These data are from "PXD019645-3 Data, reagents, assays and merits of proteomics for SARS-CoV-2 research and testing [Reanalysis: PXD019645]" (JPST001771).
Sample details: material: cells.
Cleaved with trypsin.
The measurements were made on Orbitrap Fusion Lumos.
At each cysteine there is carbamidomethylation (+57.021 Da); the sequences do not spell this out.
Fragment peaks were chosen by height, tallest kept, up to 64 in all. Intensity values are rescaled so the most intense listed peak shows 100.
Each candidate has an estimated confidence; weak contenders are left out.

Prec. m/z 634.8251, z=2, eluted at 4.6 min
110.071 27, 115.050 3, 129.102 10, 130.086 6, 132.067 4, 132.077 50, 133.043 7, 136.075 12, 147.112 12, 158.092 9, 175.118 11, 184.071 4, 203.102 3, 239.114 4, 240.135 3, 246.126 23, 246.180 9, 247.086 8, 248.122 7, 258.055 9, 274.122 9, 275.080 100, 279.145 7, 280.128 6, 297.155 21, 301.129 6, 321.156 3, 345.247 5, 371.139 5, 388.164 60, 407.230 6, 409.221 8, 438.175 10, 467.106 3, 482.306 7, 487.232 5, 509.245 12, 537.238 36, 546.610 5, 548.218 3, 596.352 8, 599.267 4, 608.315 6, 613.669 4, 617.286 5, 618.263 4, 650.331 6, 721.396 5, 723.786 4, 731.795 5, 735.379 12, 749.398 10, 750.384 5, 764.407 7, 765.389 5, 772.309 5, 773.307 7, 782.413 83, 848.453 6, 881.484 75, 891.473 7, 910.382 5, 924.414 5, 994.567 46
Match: NCLVGENHVVK
Estimated confidence: 99%
Modifications: only the fixed ones
Molecular formula: C53H89N17O17S
Explained intensity: 62%
Bonds covered: 8 of 10
Measured neutral mass: 1267.636 Da
Order taken from the database: N1-C2, G5-E6
Peak labels:
* 110.071 = immonium H
* 129.102 = y1-H2O
* 130.086 = y1-NH3
* 133.043 = immonium C(cam)
* 147.112 = y1
* 246.126 = int. CL-CO
* 246.180 = y2
* 247.086 = a2
* 258.055 = b2-NH3
* 274.122 = int. CL
* 275.080 = b2
* 345.247 = y3
* 371.139 = b3-NH3
* 388.164 = b3
* 438.175 = int. GENH
* 482.306 = y4
* 487.232 = b4
* 596.352 = y5
* 764.407 = y7-H2O
* 765.389 = y7-NH3
* 782.413 = y7
* 881.484 = y8
* 994.567 = y9